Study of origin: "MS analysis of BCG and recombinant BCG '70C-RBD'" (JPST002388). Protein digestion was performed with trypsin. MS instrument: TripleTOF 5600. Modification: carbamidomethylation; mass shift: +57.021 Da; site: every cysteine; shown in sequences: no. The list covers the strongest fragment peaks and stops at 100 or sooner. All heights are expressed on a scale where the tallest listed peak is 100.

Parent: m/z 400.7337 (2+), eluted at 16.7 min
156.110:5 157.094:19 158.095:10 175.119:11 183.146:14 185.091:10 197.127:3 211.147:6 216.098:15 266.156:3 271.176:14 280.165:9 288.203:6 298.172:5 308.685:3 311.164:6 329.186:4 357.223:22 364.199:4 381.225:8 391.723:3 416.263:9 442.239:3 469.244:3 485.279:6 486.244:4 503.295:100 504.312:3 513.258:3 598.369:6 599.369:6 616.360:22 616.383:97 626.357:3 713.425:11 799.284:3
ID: SPLSQLR [99%]
Monoisotopic mass: 799.4552 Da
Share of listed intensity explained: 75%
Cleavages seen: 6 of 6
Precursor neutral mass: 799.453 Da
Residues whose order the peaks leave open: none
Ion assignments: 175.119 (y(1) +R), 288.203 (y(2) +L), 416.263 (y(3) +Q), 503.295 (y(4) +S), 616.383 (y(5) +L), 713.425 (y(6) +P), 357.223 (y(6)^2+), 185.091 (b(2) +SP), 298.172 (b(3) +L), 513.258 (b(5) +SQ), 626.357 (b(6) +L), 158.095 (y(1)-NH3), 271.176 (y(2)-NH3), 485.279 (y(4)-H2O), 598.369 (y(5)-H2O), 280.165 (b(3)-H2O), 391.723 (p-H2O^2+), 211.147 (internal-PL), 216.098 (internal-SQ)